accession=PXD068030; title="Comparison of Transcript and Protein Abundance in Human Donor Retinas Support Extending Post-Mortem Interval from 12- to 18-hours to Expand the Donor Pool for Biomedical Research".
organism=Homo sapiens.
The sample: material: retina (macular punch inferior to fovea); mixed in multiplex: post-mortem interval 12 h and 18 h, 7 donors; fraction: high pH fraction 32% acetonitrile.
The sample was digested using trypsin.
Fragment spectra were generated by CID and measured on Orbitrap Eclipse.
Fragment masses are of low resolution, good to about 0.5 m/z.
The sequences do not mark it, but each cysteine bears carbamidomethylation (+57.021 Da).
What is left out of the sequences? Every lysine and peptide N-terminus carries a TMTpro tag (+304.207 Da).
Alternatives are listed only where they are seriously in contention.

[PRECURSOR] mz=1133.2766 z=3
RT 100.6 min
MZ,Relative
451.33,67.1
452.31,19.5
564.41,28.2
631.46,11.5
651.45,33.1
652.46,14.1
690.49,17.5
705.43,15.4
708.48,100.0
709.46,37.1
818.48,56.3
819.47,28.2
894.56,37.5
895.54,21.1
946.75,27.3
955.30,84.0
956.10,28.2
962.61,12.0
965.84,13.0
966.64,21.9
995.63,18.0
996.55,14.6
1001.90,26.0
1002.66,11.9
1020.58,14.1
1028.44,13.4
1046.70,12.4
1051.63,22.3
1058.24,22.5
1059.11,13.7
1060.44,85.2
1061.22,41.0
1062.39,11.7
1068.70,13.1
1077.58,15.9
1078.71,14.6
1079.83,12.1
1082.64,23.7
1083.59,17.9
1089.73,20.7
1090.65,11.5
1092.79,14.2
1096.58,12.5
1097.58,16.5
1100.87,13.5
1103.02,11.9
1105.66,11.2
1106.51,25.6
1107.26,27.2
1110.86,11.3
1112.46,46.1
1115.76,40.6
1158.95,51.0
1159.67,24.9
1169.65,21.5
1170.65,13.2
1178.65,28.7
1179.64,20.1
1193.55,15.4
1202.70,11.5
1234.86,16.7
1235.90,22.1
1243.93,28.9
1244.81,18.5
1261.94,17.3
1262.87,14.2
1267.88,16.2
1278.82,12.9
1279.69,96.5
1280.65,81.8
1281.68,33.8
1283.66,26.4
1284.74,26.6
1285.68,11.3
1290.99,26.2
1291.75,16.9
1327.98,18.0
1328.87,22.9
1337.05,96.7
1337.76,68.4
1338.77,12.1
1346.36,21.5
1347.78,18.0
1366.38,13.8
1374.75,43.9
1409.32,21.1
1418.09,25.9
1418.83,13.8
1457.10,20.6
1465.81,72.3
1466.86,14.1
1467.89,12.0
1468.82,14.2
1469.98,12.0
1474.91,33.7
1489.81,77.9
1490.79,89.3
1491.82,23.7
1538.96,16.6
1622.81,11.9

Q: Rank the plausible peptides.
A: ELSAIGSDTTPLPSWAALNSSTWGSLK, probability 99%

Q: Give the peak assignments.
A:
  451.33 y1+
  452.31 y1+ isotope
  564.41 y2+
  651.45 y3+
  652.46 y3+ isotope
  690.49 y4-H2O+
  705.43 b4+
  708.48 y4+
  709.46 y4+ isotope
  818.48 b5+
  819.47 b5+ isotope
  894.56 y5+
  895.54 y5+ isotope
  955.30 y15++
  962.61 b7+
  995.63 y6+
  1058.24 b18++
  1060.44 y17++
  1077.58 b8+
  1082.64 y7+
  1083.59 y7+ isotope
  1110.86 y18++
  1158.95 b20++
  1169.65 y8+
  1170.65 y8+ isotope
  1178.65 b9+
  1179.64 b9+ isotope
  1279.69 b10+
  1280.65 b10+ isotope
  1283.66 y9+
  1284.74 y9+ isotope
  1290.99 y22++
  1489.81 b12+
  1490.79 b12+ isotope
  1538.96 y12+

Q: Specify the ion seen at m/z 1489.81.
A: The annotation at m/z 1489.81 is b12+, which stands for the first 12 residues (ELSAIGSDTTPL), charge 1+.

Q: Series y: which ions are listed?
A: y1, y2, y3, y4, y5, y6, y7, y8, y9, y12, y15, y17, y18 and y22.

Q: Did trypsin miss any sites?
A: There are none.